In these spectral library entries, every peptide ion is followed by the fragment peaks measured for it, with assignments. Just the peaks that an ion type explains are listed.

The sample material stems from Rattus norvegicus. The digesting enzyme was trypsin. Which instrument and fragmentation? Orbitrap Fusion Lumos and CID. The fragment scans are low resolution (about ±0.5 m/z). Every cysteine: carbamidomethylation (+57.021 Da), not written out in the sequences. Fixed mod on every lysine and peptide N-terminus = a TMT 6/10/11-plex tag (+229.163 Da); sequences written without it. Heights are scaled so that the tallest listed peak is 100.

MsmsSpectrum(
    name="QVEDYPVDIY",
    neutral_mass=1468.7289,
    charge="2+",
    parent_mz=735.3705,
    mz=np.array([492.26,586.34,606.25,701.50,726.36,769.38,864.40,865.36,1060.58,1175.60,1176.57]),
    intensity=np.array([14,7,69,11,27,6,100,5,21,90,5]),
    assignment=["y(4)-NH3+","b(3)+","y(5)+","b(4)+","precursor-H2O++","y(6)+","b(5)+","b(5)+ isotope","b(7)+","b(8)+","b(8)+ isotope"]
)
Posterior probability: 0.98